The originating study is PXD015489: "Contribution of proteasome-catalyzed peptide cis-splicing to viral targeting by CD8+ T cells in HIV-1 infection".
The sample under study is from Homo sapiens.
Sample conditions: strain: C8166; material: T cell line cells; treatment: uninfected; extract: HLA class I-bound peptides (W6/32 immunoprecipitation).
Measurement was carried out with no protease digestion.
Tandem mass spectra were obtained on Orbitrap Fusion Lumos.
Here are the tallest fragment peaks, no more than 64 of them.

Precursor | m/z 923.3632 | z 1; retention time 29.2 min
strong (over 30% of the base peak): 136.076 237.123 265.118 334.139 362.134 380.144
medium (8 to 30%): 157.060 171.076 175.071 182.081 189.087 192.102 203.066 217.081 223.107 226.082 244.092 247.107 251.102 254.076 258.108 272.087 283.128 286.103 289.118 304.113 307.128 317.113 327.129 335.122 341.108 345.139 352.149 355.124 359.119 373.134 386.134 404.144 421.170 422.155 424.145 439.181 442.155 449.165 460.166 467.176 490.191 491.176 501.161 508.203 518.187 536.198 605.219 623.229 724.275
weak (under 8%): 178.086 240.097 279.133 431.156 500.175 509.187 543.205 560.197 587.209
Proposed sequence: YTDSSSTY
Posterior probability: 0.99
Formula: C39H54N8O18
Organism: Homo sapiens
Order not shown by the fragments: Y1-T2
Peak assignments:
182.081: y1
283.128: y2
265.118: b2
380.144: b3
467.176: b4
439.181: y4-H2O
449.165: b4-H2O
536.198: b5-H2O
623.229: b6-H2O
724.275: b7-H2O
237.123: a2
352.149: a3
286.103: int(TDS-H2O)
304.113: int(TDS)
136.076: imm. Y